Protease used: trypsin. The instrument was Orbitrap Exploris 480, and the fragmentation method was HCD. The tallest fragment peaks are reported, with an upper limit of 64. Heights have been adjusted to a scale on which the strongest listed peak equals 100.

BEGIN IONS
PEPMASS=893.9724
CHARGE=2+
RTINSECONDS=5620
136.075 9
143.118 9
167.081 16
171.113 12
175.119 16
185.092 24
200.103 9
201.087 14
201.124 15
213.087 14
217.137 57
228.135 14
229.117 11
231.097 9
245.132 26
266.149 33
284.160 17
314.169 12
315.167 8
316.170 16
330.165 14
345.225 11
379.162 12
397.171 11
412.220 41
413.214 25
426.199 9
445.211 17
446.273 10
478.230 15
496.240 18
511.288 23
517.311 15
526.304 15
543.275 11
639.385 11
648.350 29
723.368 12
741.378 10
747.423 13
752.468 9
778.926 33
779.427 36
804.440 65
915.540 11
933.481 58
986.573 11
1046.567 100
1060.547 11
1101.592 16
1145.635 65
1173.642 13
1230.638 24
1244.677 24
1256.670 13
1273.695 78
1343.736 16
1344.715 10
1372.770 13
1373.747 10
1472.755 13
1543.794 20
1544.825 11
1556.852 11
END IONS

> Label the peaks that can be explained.
175.12 [y1] | 345.23 [y3] | 446.27 [y4] | 517.31 [y5] | 648.35 [y6] | 747.42 [y7] | 804.44 [y8] | 933.48 [y9] | 1046.57 [y10] | 1145.64 [y11] | 1273.70 [y12] | 1372.77 [y13] | 1556.85 [y15] | 778.93 [y15++] | 231.10 [b2] | 741.38 [b7] | 1256.67 [y12-NH3] | 213.09 [b2-H2O] | 397.17 [b4-H2O] | 496.24 [b5-H2O] | 723.37 [b7-H2O] | 143.12 [internal-GL-CO] | 167.08 [internal-PS-H2O] | 171.11 [internal-GL] | 185.09 [internal-PS] | 228.14 [internal-VQ] | 266.15 [internal-PSV-H2O] | 284.16 [internal-PSV] | 315.17 [internal-SVQ] | 412.22 [internal-PSVQ] | 511.29 [internal-PSVQV] | 779.43 [y15++ isotope]

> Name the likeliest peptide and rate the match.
{"ETPSVQVLEGVMATGLR": "very high"}
Another precursor seems to contribute: MIAELEDAYILLHEK (2+), giving 245.13 [b2] | 316.17 [b3] | 413.21 [y3] | 445.21 [b4] | 639.39 [y5] | 752.47 [y6] | 986.57 [y8] | 1101.59 [y9] | 1230.64 [y10] | 1472.76 [y12] | 1543.79 [y13]